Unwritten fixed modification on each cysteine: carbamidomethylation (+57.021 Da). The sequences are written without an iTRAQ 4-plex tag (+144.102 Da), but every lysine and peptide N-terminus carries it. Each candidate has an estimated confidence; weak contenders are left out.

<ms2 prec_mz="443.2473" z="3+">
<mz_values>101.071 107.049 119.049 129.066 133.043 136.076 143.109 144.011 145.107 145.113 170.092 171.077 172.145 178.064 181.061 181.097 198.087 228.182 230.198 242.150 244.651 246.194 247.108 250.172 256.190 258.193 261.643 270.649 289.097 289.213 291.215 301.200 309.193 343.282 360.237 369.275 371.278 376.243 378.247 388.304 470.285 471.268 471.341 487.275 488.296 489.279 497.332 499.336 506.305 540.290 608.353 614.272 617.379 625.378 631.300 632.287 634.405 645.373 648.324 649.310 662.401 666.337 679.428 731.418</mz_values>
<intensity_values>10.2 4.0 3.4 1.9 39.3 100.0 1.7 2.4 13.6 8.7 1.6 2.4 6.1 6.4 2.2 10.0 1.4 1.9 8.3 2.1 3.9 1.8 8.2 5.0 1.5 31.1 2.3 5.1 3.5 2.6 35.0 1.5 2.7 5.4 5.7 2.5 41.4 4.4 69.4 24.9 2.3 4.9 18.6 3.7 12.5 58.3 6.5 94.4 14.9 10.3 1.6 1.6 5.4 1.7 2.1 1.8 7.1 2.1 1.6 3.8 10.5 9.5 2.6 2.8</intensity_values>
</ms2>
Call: LIQYCQSK
Conf.: confident
Modifications: only the fixed ones | Monoisotopic mass: 1326.7209 Da | Error: -0.7 ppm | Backbone bonds with an ion: 7 of 7 | Protein match: Aldo-keto reductase family 1 member B7 (Akr1b7, P21300) | Taxon: Mus musculus | Measured neutral mass: 1326.720 Da | Order taken from the database: none
Peak assignments: 136.076 = Imm-Y, 499.336 = b3, 378.247 = y2, 489.279 = y3-NH3, 371.278 = b2, 133.043 = Imm-C(cam), 291.215 = y1, 258.193 = b1, 471.341 = a3, 506.305 = y3, 488.296 = y3-H2O, 662.401 = b4, 101.071 = Imm-Q, 666.337 = y4, 230.198 = a1, 634.405 = a4, 360.237 = y2-H2O, 343.282 = a2, 244.651 = y3-H2O++, 649.310 = y4-NH3, 289.097 = internal-CQ, 645.373 = b4-NH3, 242.150 = internal-IQ, 648.324 = y4-H2O

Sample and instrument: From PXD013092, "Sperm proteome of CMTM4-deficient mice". In terms of species, the sample is from Mus musculus. The sample: material: sperm; itraq mix: Cmtm4 knockout and wild type. The peptides come from proteins digested with trypsin. The instrument in this experiment was Q Exactive.